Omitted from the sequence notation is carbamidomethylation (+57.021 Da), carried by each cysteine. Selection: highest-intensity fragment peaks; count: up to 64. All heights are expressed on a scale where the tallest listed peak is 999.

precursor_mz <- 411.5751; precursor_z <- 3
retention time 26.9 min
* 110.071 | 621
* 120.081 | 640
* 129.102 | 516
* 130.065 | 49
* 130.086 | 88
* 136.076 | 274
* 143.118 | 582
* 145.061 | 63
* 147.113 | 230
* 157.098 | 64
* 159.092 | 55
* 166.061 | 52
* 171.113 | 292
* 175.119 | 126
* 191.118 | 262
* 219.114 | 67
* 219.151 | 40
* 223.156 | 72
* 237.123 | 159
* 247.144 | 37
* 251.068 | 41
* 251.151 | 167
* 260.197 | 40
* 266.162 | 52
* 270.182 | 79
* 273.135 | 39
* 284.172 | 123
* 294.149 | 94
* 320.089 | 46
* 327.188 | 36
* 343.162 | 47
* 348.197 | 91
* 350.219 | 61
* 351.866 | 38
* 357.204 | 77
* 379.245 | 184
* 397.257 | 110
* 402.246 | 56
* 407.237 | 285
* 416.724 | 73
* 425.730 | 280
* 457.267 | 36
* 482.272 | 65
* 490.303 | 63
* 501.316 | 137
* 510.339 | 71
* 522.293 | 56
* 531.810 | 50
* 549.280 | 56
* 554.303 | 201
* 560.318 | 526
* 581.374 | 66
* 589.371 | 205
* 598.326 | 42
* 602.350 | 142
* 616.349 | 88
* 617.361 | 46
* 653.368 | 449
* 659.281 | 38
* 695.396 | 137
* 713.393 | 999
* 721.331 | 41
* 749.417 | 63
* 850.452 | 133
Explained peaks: y1 +R (175.119), y3 +IN (402.246), y4 +V (501.316), y5 +D (616.349), y6 +P (713.393), y6++ (357.204), y7 +H (850.452), y7++ (425.730), y8++ +L (482.272), y9++ +V (531.810), y10++ +G (560.318), b2 +LG (171.113), b3 +V (270.182), y5-H2O (598.326), y6-H2O++ (348.197), y7-H2O++ (416.724), b8-H2O++ (407.237), a2 (143.118), int(GV-CO) (129.102), int(GV) (157.098), int(LH-CO) (223.156), int(LH) (251.151), int(VLH) (350.219), H immonium (110.071)
Top candidate: LGVLHPDVINR
Confidence: 0.99
Modified residues: none | Elemental formula: C55H93N17O15 | Calculated mass: 1231.7037 Da | Precursor mass error: -0.2 ppm | Backbone bonds with an ion: 9 of 10 | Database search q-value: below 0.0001 | Protein: Elongation factor 1-beta (FARSB, A0A2U9B664) | Protein positions: 561-571 | Stretches of unproven order: I9-N10

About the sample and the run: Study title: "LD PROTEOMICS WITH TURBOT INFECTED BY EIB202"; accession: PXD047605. Sample from Scophthalmus maximus. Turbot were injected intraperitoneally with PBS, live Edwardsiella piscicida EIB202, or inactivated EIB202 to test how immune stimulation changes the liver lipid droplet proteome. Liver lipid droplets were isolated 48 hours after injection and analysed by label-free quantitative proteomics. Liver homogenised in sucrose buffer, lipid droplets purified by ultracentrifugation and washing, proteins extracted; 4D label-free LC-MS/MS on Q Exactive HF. Cleaved with trypsin. Instrument: Q Exactive HF; fragmentation: HCD.